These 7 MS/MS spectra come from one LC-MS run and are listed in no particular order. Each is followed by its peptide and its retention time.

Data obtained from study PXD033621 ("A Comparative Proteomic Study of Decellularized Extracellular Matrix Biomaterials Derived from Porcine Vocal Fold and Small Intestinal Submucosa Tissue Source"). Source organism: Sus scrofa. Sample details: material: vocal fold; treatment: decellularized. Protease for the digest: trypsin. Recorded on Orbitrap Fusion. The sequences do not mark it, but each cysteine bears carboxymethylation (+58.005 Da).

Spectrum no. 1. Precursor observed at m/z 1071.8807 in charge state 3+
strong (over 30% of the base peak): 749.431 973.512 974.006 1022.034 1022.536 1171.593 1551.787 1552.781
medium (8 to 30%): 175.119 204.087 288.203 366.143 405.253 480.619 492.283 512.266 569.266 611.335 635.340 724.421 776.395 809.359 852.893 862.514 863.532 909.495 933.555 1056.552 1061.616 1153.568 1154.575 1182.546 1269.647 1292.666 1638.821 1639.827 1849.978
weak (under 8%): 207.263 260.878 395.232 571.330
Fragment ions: y1 +R 175.119; y2 +L 288.203; y6 749.431; y7 +L 862.514; y8 +A 933.555; y9 +Q 1061.616; y13 1551.787; y13^2 776.395; y14 +S 1638.821; y17^2 +PPI 973.512; y18^2 +P 1022.034; b4 512.266; b5 +V 611.335; b6 +L 724.421; b8 +NA 909.495; b9 +F 1056.552; b10 +D 1171.593; b10-H2O 1153.568; b10-NH3 1154.575; int. PPIS 395.232; int. PPPI 405.253; int. PPPIS 492.283; y17^2 M+1 974.006; y18^2 M+1 1022.536; y13 M+1 1552.781; y14 M+1 1639.827
Matches:
#1 VQFHVLNAFDPPPISPYDDQALGYQLLR (secure)
Eluted at 121.0 min

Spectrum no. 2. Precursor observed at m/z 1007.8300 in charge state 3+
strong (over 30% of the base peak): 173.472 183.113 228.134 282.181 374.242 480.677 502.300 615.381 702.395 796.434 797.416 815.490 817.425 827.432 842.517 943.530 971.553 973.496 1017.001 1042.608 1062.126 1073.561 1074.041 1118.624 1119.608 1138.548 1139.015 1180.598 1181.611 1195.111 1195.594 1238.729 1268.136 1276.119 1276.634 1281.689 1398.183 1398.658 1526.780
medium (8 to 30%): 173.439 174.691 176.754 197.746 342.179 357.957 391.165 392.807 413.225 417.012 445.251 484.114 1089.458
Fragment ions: y3 +NLK 374.242; y4 +Q 502.300; y5 +I 615.381; y7 +NI 842.517; y8 +E 971.553; y9 +F 1118.624; y10 +Y 1281.689; y15^2 973.496; y16^2 +S 1017.001; y20^2 1276.119; b2 +LN 228.134; b3 +N 342.179; b18-NH3^2 1139.015; int. FEN 391.165
Matches:
#1 LNNEYLELSYKEDEYFENIIQNLK (secure)
Eluted at 131.3 min

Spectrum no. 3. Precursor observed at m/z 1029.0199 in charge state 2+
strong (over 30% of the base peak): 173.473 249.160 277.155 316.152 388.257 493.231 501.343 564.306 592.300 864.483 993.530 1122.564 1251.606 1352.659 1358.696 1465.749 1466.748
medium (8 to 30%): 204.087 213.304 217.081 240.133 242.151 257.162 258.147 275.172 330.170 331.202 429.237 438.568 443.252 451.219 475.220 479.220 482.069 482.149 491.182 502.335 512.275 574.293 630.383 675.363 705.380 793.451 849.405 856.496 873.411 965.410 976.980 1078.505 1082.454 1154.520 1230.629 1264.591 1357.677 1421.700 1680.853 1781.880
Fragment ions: y2 +QK 275.172; y3 +L 388.257; y4 +I 501.343; y5 +E 630.383; y6 +Y 793.451; y7 +A 864.483; y8 +E 993.530; y9 +E 1122.564; y10 +E 1251.606; y11 +T 1352.659; y12 +L 1465.749; b2 +YI 277.155; b4 +TD 493.231; b5 +V 592.300; b6 +L 705.380; b11 1264.591; y2-H2O 257.162; y2-NH3 258.147; b4-H2O 475.220; b5-H2O 574.293; a2 249.160; a5 564.306; int. TD 217.081; int. LQ 242.151; int. TDV 316.152; int. ITDV 429.237; int. VLTE 443.252; y12 M+1 1466.748
Matches:
#1 YITDVLTEEEAYEILQK (secure)
Eluted at 110.5 min

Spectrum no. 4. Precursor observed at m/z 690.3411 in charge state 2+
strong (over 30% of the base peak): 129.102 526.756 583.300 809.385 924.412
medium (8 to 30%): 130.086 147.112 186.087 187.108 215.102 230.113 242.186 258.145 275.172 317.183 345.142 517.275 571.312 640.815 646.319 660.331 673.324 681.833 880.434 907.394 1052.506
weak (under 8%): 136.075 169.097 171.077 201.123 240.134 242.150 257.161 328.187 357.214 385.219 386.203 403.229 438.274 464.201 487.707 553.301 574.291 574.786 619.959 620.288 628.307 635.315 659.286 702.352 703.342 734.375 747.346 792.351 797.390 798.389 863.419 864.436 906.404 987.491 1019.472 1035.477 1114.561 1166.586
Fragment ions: y1 +K 147.112; y2 +Q 275.172; y3 +Q 403.229; y4 +N 517.275; y5 +E 646.319; y6 +Y 809.385; y7 +D 924.412; y8 +K 1052.506; y8^2 526.756; y9^2 +L 583.300; y10^2 +D 640.815; b2 +VD 215.102; b3 +L 328.187; b5 +KD 571.312; b6 +Y 734.375; b7 +E 863.419; y1-H2O 129.102; y1-NH3 130.086; y2-H2O 257.161; y2-NH3 258.145; y3-H2O 385.219; y3-NH3 386.203; y5-H2O 628.307; y6-NH3 792.351; y7-H2O 906.404; y7-NH3 907.394; y8-NH3 1035.477; y9-H2O^2 574.291; y9-NH3^2 574.786; b4-H2O 438.274; b5-H2O 553.301; a2 187.108; parent-NH3^2 681.833; int. LK 242.186; int. DLK 357.214; Y immonium 136.075
Matches:
#1 VDLKDYENQQK (secure)
Eluted at 23.4 min

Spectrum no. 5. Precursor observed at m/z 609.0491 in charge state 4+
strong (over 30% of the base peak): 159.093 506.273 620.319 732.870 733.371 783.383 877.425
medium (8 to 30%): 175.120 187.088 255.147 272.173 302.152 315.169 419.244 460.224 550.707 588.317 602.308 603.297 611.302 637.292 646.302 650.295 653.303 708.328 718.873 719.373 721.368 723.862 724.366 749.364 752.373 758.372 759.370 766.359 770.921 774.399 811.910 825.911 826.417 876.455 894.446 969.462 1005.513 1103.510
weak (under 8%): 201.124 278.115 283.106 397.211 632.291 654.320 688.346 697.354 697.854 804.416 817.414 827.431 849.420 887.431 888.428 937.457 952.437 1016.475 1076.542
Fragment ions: y1 +R 175.120; y2 +P 272.173; y3 +F 419.244; y4 +S 506.273; y5 +N 620.319; y6 +Y 783.383; y7 +W 969.462; b6 650.295; b7 +V 749.364; b8 +Q 877.425; b9 +K 1005.513; b13^2 697.354; b14^2 +A 732.870; b15^2 +W 825.911; y2-NH3 255.147; y5-H2O 602.308; y5-NH3 603.297; y5-NH3^2 302.152; y6-NH3 766.359; y7-NH3 952.437; b13-H2O^2 688.346; b14-H2O^2 723.862; a7 721.368; int. YN 278.115; int. SVQ 315.169; int. PGFSA 460.224; int. PGFSAW 646.302; W immonium 159.093; b13^2 M+1 697.854; b14-H2O^2 M+1 724.366; b14^2 M+1 733.371; b15^2 M+1 826.417
Matches:
#1 FRSDGSVQKPGFSAWYNSFPR (secure)
Eluted at 70.7 min

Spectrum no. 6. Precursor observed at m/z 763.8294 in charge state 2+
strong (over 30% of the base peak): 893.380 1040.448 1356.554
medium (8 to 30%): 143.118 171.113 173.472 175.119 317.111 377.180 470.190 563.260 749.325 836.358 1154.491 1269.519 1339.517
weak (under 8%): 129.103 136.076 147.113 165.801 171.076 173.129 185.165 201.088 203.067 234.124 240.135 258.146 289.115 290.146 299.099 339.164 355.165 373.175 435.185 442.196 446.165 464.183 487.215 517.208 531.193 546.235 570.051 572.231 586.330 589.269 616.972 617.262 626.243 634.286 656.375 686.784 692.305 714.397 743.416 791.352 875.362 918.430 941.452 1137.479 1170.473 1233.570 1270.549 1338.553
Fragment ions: y1 +R 175.119; y2 +D 290.146; y3 +S 377.180; y4 +W 563.260; y5 +E 692.305; y6 +G 749.325; y7 +S 836.358; y8 +G 893.380; y9 +F 1040.448; y10 +N 1154.491; y11 +D 1269.519; y12 +S 1356.554; b2 +AV 171.113; b3 +S 258.146; b4 +D 373.175; b5 +N 487.215; b6 +F 634.286; y4-NH3 546.235; y8-H2O 875.362; y12-H2O 1338.553; y12-NH3 1339.517; b3-H2O 240.135; b4-H2O 355.165; b5-NH3 470.190; b6-NH3 617.262; a2 143.118; int. SD 203.067; int. SDN-H2O 299.099; int. SDN 317.111; int. SDNF 464.183
Matches:
#1 AVSDNFGSGEWSDR (secure)
Eluted at 50.0 min

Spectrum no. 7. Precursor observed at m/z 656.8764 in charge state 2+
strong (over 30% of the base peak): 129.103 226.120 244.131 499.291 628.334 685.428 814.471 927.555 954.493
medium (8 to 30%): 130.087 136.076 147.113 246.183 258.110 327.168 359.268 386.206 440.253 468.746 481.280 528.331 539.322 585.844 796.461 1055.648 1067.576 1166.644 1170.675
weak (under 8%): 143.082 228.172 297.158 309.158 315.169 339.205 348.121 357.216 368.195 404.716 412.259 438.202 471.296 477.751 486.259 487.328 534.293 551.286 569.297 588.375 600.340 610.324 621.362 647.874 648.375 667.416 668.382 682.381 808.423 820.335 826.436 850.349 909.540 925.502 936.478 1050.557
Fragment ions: y1 +K 147.113; y2 +V 246.183; y3 +I 359.268; y4 +Q 487.328; y5 +T 588.375; y6 +P 685.428; y7 +E 814.471; y8 +L 927.555; y9 +K 1055.648; y9^2 528.331; y10 +D 1170.675; y10^2 585.844; y11^2 +A 621.362; b2 +AA 143.082; b3 +D 258.110; b4 +K 386.206; b5 +L 499.291; b6 +E 628.334; b8 +PT 826.436; b9 +Q 954.493; b9^2 477.751; b10 +I 1067.576; b10^2 534.293; b11 +V 1166.644; y1-H2O 129.103; y1-NH3 130.087; y2-H2O 228.172; y6-H2O 667.416; y7-H2O 796.461; y8-H2O 909.540; b4-H2O 368.195; b5-H2O 481.280; b6-H2O 610.324; b8-H2O 808.423; b8-H2O^2 404.716; b9-H2O 936.478; b9-H2O^2 468.746; b10-NH3 1050.557; a5 471.296; a6 600.340; parent-H2O^2 647.874; int. DK 244.131; int. PTQ-H2O 309.158; int. ADK 315.169; int. PTQ 327.168; int. DKL 357.216; int. PTQI 440.253; int. DKLE 486.259; int. PTQIV 539.322; parent-H2O^2 M+1 648.375
Matches:
#1 AADKLEPTQIVK (secure)
Eluted at 25.4 min